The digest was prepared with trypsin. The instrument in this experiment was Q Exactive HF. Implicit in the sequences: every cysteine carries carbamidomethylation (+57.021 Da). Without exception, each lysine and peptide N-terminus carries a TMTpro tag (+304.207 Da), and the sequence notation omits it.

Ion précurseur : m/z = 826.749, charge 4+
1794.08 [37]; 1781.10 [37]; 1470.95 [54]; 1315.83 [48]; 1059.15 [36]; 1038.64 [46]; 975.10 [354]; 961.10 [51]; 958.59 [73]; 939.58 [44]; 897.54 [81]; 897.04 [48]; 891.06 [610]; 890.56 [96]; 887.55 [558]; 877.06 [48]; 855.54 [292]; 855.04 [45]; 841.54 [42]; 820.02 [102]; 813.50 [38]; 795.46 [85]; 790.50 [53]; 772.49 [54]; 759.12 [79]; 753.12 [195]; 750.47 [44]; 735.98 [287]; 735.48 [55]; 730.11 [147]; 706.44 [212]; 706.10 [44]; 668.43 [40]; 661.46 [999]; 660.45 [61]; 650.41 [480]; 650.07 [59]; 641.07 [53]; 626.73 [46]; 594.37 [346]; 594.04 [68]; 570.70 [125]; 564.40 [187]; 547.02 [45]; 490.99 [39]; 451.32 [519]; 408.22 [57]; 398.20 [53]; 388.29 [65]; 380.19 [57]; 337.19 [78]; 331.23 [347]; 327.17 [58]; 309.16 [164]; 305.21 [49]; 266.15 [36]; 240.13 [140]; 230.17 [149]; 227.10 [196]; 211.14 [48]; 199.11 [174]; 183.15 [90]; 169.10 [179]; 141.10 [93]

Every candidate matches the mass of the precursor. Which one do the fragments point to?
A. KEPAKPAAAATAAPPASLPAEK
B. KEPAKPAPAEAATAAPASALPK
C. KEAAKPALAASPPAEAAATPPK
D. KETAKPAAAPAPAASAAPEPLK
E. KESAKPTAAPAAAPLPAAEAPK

Option D. The b and y ions that match come to 4 for A, 4 for B, 1 for C, 26 for D and 1 for E.

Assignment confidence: 99%
Interpreted peaks:
int PA-CO	141.10
int PA	169.10
int PL-CO	183.15
int PE-CO	199.11
int PL	211.14
int PE	227.10
int PAA	240.13
int PAP	266.15
intact tag	305.21
int PAAS	327.17
y3²⁺	331.23
int APAP	337.19
int PAASA	398.20
int PAAAP	408.22
y1	451.32
b5³⁺	490.99
b7³⁺	547.02
y2	564.40
b8³⁺	570.70
b9³⁺	594.37
b10³⁺	626.73
b11³⁺	650.41
y3	661.46
b13³⁺	706.44
b14³⁺	730.11
b5²⁺	735.98
b15³⁺	759.12
y4-H2O	772.49
y4	790.50
b7²⁺	820.02
b8²⁺	855.54
y5	887.55
b9²⁺	891.06
b10²⁺	939.58
y6	958.59
b11²⁺	975.10
b4	1038.64
b13²⁺	1059.15
b5	1470.95
b9	1781.10